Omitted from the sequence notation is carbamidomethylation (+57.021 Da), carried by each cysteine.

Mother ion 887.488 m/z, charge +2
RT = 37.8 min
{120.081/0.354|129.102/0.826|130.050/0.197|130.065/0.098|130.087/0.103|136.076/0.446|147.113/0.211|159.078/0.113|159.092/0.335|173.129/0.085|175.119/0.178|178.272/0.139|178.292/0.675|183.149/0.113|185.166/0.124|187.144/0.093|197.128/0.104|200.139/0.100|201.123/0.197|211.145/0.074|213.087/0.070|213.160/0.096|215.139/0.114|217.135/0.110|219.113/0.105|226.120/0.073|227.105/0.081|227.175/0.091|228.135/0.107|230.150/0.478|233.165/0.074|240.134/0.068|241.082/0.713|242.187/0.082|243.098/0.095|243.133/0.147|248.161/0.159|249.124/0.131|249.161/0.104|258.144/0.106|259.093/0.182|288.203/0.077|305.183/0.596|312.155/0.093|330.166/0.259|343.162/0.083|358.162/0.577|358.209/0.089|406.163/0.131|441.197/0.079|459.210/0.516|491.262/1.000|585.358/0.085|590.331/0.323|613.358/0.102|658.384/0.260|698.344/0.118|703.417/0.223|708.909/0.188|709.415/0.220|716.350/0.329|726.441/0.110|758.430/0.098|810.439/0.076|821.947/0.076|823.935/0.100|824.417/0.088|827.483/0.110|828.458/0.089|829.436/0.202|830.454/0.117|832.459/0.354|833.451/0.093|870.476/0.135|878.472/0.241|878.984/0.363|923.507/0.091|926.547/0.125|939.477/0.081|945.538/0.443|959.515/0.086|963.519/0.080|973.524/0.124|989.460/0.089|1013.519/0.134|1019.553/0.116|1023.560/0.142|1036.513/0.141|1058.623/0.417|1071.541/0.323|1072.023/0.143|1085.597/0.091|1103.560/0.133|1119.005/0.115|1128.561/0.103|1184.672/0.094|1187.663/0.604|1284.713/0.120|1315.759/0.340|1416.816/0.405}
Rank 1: [Acetyl]-SEVTKELLELVWGTK
Confidence in the match: 0.99
PTMs: acetylation on the N-terminus; Theoretical neutral mass: 1772.9560 Da; Intensity explained: 62%; Bond coverage: 14 of 14; Species: Mus musculus
Peak labels:
129.102: y1-H2O
130.050: b1
130.087: y1-NH3
147.113: y1
159.078: int(GT)
159.092: Imm-W
173.129: int(VT-CO)
185.166: int(LV-CO)
201.123: int(VT)
213.160: int(LV)
215.139: int(EL-CO)
227.175: int(LL)
230.150: y2-H2O
240.134: int(KE-H2O)
241.082: b2-H2O
243.133: int(EL)
248.161: y2
258.144: int(KE)
259.093: b2
305.183: y3
330.166: a3
358.162: b3
441.197: b4-H2O
459.210: b4
491.262: y4
590.331: y5
658.384: y11^2
698.344: b6-H2O
703.417: y6
708.909: y12^2
709.415: y12^2 isotope
716.350: b6
829.436: b7
832.459: y7
878.472: precursor-H2O^2
878.984: precursor-NH3^2
945.538: y8
1058.623: y9
1187.663: y10
1315.759: y11
1416.816: y12

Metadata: Organism of origin: Mus musculus. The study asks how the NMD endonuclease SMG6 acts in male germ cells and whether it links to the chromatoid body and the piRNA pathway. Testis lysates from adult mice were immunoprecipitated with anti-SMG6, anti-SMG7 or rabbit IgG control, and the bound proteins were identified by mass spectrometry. Experimental condition: material: chromatoid body from testis; genotype: Smg6 germ-cell conditional knockout (Ngn3-Cre); extract: DDX4 immunoprecipitation (chromatoid body isolation). The digestion used trypsin. Acquired on LTQ Orbitrap Elite with HCD.